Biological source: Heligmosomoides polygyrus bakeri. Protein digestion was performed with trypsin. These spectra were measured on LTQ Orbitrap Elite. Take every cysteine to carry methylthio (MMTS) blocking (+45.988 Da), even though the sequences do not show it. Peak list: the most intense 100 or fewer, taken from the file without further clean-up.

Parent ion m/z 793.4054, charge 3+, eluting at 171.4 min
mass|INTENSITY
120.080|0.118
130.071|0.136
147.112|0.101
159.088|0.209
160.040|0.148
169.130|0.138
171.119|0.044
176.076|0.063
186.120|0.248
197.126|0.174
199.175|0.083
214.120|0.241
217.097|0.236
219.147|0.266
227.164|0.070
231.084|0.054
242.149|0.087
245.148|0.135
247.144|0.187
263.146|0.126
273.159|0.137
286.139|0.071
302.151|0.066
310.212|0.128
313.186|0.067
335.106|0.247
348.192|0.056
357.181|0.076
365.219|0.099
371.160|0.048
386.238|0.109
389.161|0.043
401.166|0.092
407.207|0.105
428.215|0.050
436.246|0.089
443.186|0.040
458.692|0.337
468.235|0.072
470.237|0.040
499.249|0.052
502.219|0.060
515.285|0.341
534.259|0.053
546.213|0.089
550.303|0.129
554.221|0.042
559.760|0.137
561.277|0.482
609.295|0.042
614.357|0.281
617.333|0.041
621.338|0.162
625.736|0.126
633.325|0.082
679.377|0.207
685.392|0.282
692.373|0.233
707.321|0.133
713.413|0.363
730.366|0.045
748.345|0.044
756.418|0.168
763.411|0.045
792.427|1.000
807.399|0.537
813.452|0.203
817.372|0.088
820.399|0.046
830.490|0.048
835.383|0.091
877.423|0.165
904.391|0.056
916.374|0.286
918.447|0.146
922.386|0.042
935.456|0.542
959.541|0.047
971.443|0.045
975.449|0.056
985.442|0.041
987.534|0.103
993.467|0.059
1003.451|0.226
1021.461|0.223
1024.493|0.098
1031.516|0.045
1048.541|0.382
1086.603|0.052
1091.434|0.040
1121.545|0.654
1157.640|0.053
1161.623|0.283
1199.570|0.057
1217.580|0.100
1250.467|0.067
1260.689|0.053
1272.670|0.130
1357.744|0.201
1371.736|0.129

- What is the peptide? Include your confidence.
  VFTEGVDSWPVLLQDAANAFAK
Reliability: 99%

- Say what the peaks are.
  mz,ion
147.112,y1 +K
365.219,y3 +FA
550.303,y5 +NA
621.338,y6 +A
692.373,y7 +A
807.399,y8 +D
935.456,y9 +Q
468.235,y9^2+
1048.541,y10 +L
1161.623,y11 +L
1260.689,y12 +V
1357.744,y13 +P
679.377,y13^2+
247.144,b2 +VF
348.192,b3 +T
534.259,b5 +EG
633.325,b6 +V
748.345,b7 +D
835.383,b8 +S
1021.461,b9 +W
1217.580,b11 +PV
1031.516,y10-NH3
763.411,y14-H2O^2+
817.372,b8-H2O
1003.451,b9-H2O
1199.570,b11-H2O
219.147,a2
993.467,a9
286.139,internal EGV
310.212,internal PVL
401.166,internal EGVD
428.215,internal LQDA
470.237,internal SWPV
120.080,imm(F)

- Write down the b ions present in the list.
  b2, b3, b5, b6, b7, b8, b9 and b11.

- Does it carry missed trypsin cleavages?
  Zero missed sites.